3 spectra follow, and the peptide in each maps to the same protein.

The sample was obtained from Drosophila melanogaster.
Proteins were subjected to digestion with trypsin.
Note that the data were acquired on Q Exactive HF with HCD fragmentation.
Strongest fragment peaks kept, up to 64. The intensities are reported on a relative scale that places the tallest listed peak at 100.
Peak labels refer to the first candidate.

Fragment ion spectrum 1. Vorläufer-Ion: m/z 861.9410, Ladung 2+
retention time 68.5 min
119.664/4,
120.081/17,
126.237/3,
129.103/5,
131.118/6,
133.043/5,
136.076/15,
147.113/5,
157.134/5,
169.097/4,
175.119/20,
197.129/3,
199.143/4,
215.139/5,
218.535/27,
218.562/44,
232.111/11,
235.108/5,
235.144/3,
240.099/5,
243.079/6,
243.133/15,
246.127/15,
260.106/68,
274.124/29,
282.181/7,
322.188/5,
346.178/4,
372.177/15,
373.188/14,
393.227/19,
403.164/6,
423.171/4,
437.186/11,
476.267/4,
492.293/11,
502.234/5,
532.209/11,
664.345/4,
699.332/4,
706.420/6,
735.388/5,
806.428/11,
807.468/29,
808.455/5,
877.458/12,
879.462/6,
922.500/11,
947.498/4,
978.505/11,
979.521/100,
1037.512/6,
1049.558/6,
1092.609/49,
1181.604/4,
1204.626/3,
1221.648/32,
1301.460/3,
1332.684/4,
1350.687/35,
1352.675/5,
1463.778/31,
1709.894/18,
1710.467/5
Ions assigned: 175.119 [y1 +R], 322.188 [y2 +F], 393.227 [y3 +A], 492.293 [y4 +V], 706.420 [y6 +TI], 807.468 [y7 +T], 922.500 [y8 +D], 979.521 [y9 +G], 1092.609 [y10 +L], 1221.648 [y11 +E], 1350.687 [y12 +E], 1463.778 [y13 +I], 260.106 [b2 +VC[+57.0215]], 373.188 [b3 +I], 502.234 [b4 +E], 1204.626 [y11-NH3], 1332.684 [y12-H2O], 232.111 [a2], 197.129 [int(TI-H2O)], 215.139 [int(TI)], 243.133 [int(IE)], 246.127 [int(C[+57.0215]I-CO)], 274.124 [int(C[+57.0215]I)], 372.177 [int(IEE)], 403.164 [int(C[+57.0215]IE)], 532.209 [int(C[+57.0215]IEE)], 120.081 [immonium F], 133.043 [immonium C(cam)]
Best hit: VC[+57.0215]IEELGDTTIVAFR
Confidence in the match: secure

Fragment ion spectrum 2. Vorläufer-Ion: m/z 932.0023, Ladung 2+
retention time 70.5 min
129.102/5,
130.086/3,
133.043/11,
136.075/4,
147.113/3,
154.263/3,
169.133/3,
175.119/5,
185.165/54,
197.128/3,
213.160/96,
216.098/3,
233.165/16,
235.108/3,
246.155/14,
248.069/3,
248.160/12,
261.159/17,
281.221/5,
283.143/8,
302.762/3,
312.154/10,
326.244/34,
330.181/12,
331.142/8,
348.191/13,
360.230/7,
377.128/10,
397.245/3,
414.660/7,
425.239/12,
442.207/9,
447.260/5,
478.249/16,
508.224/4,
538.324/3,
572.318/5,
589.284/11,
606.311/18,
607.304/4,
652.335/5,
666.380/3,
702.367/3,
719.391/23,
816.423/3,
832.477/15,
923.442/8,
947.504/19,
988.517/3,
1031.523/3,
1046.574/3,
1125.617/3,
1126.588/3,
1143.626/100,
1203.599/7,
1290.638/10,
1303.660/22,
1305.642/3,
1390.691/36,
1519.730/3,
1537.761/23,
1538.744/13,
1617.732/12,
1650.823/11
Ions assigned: 147.113 [y1 +K], 248.160 [y2 +T], 478.249 [y4 +TE], 606.311 [y5 +Q], 719.391 [y6 +I], 832.477 [y7 +I], 947.504 [y8 +D], 1046.574 [y9 +V], 1143.626 [y10 +P], 572.318 [y10(2+)], 1303.660 [y11 +C[+57.0215]], 652.335 [y11(2+)], 1390.691 [y12 +S], 1537.761 [y13 +F], 1650.823 [y14 +I], 213.160 [b2 +IV], 326.244 [b3 +I], 1031.523 [b9], 129.102 [y1-H2O], 130.086 [y1-NH3], 589.284 [y5-NH3], 1125.617 [y10-H2O], 1519.730 [y13-H2O], 702.367 [b6-H2O], 1126.588 [b10-H2O], 185.165 [a2], 169.133 [int(PV-CO)], 197.128 [int(PV)], 233.165 [int(IF-CO)], 235.108 [int(FS)], 248.069 [int(SC[+57.0215])], 261.159 [int(IF)], 312.154 [int(PVD)], 330.181 [int(IFS-H2O)], 348.191 [int(IFS)], 360.230 [int(VIF)], 425.239 [int(PVDI)], 447.260 [int(VIFS)], 508.224 [int(IFSC[+57.0215])], 538.324 [int(PVDII)], 666.380 [int(PVDIIQ)], 133.043 [immonium C(cam)]
Best hit: IVIFSC[+57.0215]PVDIIQTETK
Confidence in the match: secure

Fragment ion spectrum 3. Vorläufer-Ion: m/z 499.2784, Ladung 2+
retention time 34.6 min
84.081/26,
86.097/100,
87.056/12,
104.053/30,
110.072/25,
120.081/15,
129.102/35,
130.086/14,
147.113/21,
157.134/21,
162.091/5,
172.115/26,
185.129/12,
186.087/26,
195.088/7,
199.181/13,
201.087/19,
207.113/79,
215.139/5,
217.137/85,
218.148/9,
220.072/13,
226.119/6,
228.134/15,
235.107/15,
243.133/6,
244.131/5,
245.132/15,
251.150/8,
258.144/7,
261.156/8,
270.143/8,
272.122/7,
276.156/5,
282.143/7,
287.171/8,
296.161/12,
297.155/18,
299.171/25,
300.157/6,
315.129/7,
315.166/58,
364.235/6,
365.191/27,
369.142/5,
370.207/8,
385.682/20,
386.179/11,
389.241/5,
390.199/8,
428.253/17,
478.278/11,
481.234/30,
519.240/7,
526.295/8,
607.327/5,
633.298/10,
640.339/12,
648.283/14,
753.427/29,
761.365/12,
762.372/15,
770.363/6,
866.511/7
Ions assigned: 147.113 [y1 +K], 276.156 [y2 +E], 389.241 [y3 +I], 526.295 [y4 +H], 640.339 [y5 +N], 753.427 [y6 +I], 866.511 [y7 +I], 245.132 [b2 +MI], 129.102 [y1-H2O], 130.086 [y1-NH3], 258.144 [y2-H2O], 296.161 [b5-H2O(2+)], 217.137 [a2], 365.191 [int(INH)], 478.278 [int(IINH)], 84.081 [immonium K-NH3], 86.097 [immonium L/I], 87.056 [immonium N], 104.053 [immonium M], 110.072 [immonium H]
Best hit: MIINHIEK
Confidence in the match: secure
Probable second peptide in the scan: SFIEENEK/2 at m/z 498.24, with 235.107 [b2], 390.199 [y3], 519.240 [y4], 648.283 [y5], 761.365 [y6]

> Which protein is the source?
T-complex protein 1 subunit theta (CCT8, Q7K3J0).

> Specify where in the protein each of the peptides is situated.
MIINHIEK (55-62), IVIFSCPVDIIQTETK (239-254), VCIEELGDTTIVAFR (350-364).

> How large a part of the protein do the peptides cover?
The protein has 546 residues and they cover 39 of them (7%).